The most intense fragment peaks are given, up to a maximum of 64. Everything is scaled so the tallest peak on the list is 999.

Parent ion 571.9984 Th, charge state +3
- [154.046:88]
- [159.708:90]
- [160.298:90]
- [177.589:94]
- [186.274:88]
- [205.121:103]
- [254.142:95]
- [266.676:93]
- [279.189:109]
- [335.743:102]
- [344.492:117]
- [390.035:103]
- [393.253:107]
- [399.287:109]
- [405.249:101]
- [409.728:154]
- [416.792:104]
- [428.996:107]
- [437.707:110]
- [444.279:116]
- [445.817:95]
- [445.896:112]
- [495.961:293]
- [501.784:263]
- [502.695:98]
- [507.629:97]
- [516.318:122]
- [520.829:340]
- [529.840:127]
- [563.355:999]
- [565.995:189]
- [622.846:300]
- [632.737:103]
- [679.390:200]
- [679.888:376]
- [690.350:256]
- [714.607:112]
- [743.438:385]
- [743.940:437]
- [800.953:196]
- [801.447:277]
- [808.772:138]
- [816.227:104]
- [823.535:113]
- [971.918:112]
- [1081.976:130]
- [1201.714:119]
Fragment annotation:
y(13)^2 iso1: 743.94
y(13)^2: 743.44
y(11)^2: 622.85
y(13)^3: 495.96
y(9)^2: 501.78
y(6): 690.35
y(12)^2: 679.39
y(14)^2: 800.95
prec-H2O^3: 566.00
y(7)^2: 409.73
y(4): 444.28
ID: LDKLIELAKDMPSLK [very high]
PTMs: none | Calculated monoisotopic mass: 1712.9746 Da | Mass error: -0.7 ppm | Cleavages seen: 8 of 14 | Protein's organism: Homo sapiens | Precursor neutral mass: 1712.973 Da

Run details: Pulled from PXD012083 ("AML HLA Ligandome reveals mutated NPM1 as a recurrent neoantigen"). The specimen is from Homo sapiens. Experimental condition: material: peripheral blood mononuclear cells; clinical group: acute myeloid leukemia; extract: HLA-bound peptides (immunoprecipitation). Keep in mind that nobody digested this sample with a protease before measuring it. Fragmentation used: CID.